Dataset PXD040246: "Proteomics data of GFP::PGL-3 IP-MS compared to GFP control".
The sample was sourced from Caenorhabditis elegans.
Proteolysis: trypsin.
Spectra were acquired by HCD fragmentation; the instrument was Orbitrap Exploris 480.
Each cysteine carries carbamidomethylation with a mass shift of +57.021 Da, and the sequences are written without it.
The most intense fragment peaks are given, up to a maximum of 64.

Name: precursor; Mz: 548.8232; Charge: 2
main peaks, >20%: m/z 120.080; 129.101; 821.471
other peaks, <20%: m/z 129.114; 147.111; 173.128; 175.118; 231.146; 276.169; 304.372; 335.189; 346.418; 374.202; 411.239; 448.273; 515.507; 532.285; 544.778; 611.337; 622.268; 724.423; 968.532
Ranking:
#1 KFPLYLSTK (prob. 99%)
Mods: none
Molecular formula: C54H85N11O13
Theoretical neutral mass: 1095.6328 Da
Precursor error: -0.9 ppm
Backbone bonds with an ion: 7 of 8
Protein's organism: Caenorhabditis elegans
Observed mass: 1095.632 Da
Annotated peaks: y1 at 147.11; y3 at 335.19; y4 at 448.27; y5 at 611.34; y6 at 724.42; y7 at 821.47; y7^2 at 411.24; y8 at 968.53; b2 at 276.17; y1-H2O at 129.10; int PLY at 374.20; immonium F at 120.08